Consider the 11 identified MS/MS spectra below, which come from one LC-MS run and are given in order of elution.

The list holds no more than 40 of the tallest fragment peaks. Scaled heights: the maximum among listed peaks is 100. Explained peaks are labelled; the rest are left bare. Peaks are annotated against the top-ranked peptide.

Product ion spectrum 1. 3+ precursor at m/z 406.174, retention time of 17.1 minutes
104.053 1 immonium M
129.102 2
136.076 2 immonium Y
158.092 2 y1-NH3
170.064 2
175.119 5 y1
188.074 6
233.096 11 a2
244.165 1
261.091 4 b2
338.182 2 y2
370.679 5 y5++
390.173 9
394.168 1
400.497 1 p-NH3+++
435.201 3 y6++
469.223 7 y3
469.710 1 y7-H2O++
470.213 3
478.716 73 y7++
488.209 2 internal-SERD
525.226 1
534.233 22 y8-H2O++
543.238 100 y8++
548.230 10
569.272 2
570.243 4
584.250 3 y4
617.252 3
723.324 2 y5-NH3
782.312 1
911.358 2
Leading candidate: MESERDMYR
Conf.: secure
Alternatives: none
Calculated mass: 1215.5012 Da
Cleavages seen: 8 of 8

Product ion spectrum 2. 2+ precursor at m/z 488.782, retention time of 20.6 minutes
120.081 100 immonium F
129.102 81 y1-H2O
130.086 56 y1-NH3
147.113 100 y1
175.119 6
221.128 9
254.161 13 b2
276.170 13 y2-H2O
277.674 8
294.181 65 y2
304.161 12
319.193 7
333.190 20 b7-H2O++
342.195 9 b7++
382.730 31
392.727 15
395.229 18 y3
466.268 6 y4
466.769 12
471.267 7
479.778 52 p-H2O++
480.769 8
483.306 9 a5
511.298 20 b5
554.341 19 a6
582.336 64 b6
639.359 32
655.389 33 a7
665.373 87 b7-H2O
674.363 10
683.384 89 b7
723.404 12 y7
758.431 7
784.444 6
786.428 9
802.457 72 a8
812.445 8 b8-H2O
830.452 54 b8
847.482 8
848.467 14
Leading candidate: PRGSLATFK
Conf.: secure
Alternatives: none
Calculated mass: 975.5502 Da
Cleavages seen: 5 of 8

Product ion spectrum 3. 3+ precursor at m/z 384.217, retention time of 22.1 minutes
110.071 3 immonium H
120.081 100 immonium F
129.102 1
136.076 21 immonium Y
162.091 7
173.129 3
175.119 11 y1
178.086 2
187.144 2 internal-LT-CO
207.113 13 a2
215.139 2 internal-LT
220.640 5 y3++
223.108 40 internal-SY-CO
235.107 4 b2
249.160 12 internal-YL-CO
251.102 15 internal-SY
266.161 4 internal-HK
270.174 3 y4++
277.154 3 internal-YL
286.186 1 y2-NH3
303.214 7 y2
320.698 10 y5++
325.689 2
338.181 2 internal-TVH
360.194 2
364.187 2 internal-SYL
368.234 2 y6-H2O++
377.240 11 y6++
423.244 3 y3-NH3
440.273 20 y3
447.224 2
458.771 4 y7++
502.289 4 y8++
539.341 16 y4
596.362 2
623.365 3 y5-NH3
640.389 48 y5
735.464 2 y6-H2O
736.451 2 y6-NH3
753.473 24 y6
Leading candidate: FSYLTVHKR
Conf.: secure
Alternatives: none
Calculated mass: 1149.6295 Da
Cleavages seen: 8 of 8

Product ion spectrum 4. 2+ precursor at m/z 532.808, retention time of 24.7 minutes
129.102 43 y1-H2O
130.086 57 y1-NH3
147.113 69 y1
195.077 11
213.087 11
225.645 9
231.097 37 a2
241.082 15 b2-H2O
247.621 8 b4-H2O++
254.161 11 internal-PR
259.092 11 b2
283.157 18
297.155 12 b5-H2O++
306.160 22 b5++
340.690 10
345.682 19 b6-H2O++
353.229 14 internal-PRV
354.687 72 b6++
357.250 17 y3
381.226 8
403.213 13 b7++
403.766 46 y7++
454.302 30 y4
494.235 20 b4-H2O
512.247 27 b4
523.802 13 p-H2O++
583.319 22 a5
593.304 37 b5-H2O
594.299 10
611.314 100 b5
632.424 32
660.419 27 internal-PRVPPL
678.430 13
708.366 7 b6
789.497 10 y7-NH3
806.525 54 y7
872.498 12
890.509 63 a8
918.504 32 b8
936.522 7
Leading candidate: EEPRVPPLK
Conf.: secure
Alternatives: none
Calculated mass: 1063.6026 Da
Cleavages seen: 6 of 8

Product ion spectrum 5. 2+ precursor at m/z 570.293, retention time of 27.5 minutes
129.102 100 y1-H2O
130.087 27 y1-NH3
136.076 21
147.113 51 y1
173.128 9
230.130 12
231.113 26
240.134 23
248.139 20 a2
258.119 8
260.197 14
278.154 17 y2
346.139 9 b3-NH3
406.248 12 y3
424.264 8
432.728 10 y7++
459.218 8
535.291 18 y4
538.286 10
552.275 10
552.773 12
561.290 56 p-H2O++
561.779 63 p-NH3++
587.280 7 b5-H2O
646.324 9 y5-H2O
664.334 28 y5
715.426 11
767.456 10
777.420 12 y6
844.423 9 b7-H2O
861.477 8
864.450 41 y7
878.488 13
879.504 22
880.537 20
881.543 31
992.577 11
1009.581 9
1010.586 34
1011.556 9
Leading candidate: QFSLEEKMK
Conf.: secure
Alternatives: none
Calculated mass: 1138.5692 Da
Cleavages seen: 7 of 8

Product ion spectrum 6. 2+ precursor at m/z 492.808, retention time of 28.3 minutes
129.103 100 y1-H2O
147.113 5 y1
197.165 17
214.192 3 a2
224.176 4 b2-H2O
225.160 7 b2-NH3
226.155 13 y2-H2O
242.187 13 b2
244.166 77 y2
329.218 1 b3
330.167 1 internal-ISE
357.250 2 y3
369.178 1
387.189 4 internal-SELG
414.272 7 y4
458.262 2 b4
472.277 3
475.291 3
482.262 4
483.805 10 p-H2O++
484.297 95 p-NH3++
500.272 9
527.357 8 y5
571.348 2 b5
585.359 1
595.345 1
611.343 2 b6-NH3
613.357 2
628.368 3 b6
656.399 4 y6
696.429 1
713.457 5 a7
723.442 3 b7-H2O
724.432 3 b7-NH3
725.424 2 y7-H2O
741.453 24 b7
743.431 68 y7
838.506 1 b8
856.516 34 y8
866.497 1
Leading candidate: KISELGLPK
Conf.: secure
Alternatives: none
Calculated mass: 983.6015 Da
Cleavages seen: 8 of 8

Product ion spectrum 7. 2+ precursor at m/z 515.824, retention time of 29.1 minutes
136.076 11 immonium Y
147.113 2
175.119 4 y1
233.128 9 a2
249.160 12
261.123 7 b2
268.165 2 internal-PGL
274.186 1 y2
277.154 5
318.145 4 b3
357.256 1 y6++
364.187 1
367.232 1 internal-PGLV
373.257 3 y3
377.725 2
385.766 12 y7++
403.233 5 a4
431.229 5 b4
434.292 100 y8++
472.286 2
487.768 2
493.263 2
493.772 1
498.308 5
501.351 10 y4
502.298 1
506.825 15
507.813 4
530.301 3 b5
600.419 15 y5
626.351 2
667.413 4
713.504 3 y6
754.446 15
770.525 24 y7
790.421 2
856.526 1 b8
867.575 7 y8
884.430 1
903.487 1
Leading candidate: YPGLVKVVR
Conf.: secure
Alternatives: none
Calculated mass: 1029.6335 Da
Cleavages seen: 8 of 8

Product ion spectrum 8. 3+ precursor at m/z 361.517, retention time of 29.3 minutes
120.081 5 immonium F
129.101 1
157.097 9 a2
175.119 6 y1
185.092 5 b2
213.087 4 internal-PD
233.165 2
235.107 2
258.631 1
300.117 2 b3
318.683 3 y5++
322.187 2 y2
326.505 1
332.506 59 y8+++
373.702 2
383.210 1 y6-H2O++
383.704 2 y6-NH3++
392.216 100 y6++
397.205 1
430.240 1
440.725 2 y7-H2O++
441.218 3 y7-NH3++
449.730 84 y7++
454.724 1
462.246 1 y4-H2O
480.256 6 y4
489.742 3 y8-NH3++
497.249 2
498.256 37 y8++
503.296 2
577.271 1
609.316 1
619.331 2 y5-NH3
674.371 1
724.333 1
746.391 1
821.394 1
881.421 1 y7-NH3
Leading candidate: SPDFRSAFR
Conf.: secure
Alternatives: none
Calculated mass: 1081.5305 Da
Cleavages seen: 7 of 8

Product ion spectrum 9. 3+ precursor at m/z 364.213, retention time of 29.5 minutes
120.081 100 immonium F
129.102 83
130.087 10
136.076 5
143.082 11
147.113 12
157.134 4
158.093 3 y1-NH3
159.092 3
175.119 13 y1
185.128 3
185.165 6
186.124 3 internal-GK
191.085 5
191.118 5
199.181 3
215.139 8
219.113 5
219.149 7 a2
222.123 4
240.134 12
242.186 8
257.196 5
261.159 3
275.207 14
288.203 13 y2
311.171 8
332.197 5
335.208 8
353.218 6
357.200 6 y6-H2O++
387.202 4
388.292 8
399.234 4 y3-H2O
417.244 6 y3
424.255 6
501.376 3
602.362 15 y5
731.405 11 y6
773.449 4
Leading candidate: FVLEGKEIR
Conf.: secure
Alternatives: none
Calculated mass: 1089.6182 Da
Cleavages seen: 5 of 8

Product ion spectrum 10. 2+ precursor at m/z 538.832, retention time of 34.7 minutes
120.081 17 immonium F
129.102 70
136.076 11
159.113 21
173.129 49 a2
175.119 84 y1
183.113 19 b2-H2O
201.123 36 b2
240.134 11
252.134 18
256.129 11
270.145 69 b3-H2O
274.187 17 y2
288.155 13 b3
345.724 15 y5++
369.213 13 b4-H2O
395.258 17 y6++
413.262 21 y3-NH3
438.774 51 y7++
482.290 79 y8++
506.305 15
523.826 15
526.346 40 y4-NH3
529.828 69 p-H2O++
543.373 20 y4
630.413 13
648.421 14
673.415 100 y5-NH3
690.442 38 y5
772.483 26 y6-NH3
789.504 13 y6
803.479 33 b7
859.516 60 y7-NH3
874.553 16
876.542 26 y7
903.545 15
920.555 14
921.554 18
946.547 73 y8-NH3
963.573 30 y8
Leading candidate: LSSVFLRVR
Conf.: secure
Alternatives: none
Calculated mass: 1075.6502 Da
Cleavages seen: 7 of 8

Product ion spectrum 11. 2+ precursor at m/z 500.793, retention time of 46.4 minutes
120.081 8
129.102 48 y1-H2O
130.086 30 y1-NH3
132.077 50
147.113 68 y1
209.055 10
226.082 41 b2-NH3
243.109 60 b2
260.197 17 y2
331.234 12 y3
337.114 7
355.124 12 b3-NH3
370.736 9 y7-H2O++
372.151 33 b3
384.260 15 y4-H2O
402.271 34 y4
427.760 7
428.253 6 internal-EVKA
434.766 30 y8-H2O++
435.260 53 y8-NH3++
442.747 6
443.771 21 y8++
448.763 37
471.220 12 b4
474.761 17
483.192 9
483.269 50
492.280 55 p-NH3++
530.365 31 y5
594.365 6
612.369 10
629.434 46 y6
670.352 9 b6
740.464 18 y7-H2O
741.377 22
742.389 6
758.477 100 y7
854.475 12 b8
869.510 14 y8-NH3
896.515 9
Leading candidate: NQEVKAAIK
Conf.: secure
Alternatives: none
Calculated mass: 999.5713 Da
Cleavages seen: 8 of 8

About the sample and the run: Note that fragmentation was by HCD. The sample consists of synthetic peptides.